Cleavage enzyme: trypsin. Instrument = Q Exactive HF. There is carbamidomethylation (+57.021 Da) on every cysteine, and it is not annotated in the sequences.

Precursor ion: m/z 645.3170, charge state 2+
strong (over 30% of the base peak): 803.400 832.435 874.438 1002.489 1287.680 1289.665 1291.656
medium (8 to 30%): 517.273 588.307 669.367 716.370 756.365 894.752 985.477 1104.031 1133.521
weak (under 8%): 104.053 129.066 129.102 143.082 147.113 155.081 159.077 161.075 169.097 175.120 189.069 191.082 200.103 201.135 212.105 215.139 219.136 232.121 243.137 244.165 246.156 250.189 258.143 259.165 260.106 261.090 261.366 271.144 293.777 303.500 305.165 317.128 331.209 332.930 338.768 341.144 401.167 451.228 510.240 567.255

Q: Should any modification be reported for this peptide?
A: Negative.

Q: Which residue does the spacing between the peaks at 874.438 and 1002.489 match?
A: Subtraction gives 128.051, which matches the residue mass of glutamine (Q) (128.059).

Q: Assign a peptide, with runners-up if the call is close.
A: VGMQASQAGEVGR, probability 0.99

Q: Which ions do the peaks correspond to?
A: 104.053 -> immonium M | 129.066 -> int(AG) | 129.102 -> a2 | 159.077 -> int(AS) | 161.075 -> int(GM-CO) | 175.120 -> y1 | 189.069 -> int(GM) | 200.103 -> int(QA) | 260.106 -> int(MQ) | 317.128 -> int(GMQ) | 331.209 -> y3 | 517.273 -> y5 | 588.307 -> y6 | 716.370 -> y7 | 803.400 -> y8 | 874.438 -> y9 | 985.477 -> y10-NH3 | 1002.489 -> y10 | 1133.521 -> y11